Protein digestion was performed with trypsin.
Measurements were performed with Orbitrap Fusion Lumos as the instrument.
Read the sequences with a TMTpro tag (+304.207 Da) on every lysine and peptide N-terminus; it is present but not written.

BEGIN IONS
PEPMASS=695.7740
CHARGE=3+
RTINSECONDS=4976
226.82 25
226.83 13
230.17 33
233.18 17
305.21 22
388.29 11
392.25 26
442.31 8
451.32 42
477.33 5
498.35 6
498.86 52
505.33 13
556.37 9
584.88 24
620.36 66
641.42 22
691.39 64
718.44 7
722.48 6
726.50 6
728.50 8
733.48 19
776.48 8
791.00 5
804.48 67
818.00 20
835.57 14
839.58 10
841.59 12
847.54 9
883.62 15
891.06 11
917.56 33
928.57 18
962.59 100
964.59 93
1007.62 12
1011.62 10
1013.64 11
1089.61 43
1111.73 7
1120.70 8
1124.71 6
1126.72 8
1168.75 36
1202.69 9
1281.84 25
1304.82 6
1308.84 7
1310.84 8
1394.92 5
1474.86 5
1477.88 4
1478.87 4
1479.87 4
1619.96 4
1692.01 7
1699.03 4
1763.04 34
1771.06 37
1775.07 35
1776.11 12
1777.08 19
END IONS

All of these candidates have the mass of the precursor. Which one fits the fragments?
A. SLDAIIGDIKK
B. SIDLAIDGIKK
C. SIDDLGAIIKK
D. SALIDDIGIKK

Option A.

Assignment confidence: 0.99
Peak assignments: 451.32 = y1, 883.62 = y2, 442.31 = y2^2+, 498.86 = y3^2+, 1111.73 = y4, 556.37 = y4^2+, 1168.75 = y5, 584.88 = y5^2+, 1281.84 = y6, 641.42 = y6^2+, 1394.92 = y7, 733.48 = y8^2+, 791.00 = y9^2+, 847.54 = y10^2+, 392.25 = b1, 505.33 = b2, 620.36 = b3, 691.39 = b4, 804.48 = b5, 917.56 = b6, 1089.61 = b8, 1202.69 = b9, 818.00 = b10^2+, 477.33 = a2, 776.48 = a5, 718.44 = int(GDIK), 305.21 = intact tag